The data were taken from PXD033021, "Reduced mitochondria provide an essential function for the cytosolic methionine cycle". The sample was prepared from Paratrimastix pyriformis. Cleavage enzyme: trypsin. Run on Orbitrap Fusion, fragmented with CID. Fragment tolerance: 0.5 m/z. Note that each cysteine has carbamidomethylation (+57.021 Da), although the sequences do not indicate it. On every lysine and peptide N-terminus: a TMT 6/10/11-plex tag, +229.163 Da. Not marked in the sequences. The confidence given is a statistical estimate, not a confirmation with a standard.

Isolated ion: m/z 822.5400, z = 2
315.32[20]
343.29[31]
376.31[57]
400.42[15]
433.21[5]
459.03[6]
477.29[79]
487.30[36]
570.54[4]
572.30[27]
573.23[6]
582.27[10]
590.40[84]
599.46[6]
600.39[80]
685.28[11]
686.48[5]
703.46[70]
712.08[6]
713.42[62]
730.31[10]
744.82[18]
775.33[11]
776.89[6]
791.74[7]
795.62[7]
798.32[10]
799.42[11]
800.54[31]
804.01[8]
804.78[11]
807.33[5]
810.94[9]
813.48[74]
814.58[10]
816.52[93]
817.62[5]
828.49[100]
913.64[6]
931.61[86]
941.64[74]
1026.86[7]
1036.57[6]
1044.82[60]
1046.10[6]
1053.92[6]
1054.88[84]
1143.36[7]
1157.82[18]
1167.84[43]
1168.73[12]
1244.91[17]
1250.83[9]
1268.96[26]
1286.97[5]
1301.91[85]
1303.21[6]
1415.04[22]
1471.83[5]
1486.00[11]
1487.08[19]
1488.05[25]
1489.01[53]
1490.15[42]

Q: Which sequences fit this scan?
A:
1. IGSLIDILLTK (prob. 0.99)

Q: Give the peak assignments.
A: 315.32 a1 | 343.29 b1 | 376.31 y1 | 400.42 b2 | 477.29 y2 | 487.30 b3 | 570.54 y8-H2O 2+ | 572.30 a4 or y3-H2O | 582.27 b4-H2O | 590.40 y3 | 600.39 b4 | 703.46 y4 | 713.42 b5 | 813.48 precursor-H2O 2+ | 816.52 y5 | 817.62 y5 isotope | 828.49 b6 | 931.61 y6 | 941.64 b7 | 1036.57 b8-H2O | 1044.82 y7 | 1157.82 y8 | 1167.84 b9 | 1168.73 b9 isotope | 1244.91 y9 | 1250.83 b10-H2O | 1268.96 b10 | 1301.91 y10